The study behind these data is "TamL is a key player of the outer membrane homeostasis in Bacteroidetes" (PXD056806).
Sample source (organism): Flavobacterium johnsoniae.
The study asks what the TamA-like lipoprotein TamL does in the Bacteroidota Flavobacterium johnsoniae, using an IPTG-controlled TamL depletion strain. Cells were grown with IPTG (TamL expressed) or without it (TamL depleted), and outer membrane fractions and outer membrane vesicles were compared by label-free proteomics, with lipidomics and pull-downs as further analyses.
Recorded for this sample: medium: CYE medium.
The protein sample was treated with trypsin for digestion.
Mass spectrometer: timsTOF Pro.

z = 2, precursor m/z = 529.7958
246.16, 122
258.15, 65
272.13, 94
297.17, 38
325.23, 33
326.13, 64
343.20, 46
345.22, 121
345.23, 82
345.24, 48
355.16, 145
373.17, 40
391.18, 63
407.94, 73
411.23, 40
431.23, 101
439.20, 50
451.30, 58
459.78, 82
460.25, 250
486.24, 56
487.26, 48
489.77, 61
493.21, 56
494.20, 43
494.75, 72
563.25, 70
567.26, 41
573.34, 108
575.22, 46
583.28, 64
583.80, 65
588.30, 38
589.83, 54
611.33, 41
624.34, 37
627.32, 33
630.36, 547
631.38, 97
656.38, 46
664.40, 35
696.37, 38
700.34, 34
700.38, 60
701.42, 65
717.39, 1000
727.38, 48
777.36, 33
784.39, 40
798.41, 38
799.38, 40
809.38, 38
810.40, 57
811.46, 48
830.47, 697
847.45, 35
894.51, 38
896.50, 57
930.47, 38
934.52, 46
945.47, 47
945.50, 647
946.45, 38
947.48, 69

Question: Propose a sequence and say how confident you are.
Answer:
* IDLSGIDVAR, 0.99

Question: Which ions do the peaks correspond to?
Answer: y2 (246.16) | y4 (460.25) | y5 (573.34) | y6 (630.36) | y7 (717.39) | y8 (830.47) | y9 (945.50) | b4-H2O (411.23) | LSG internal (258.15)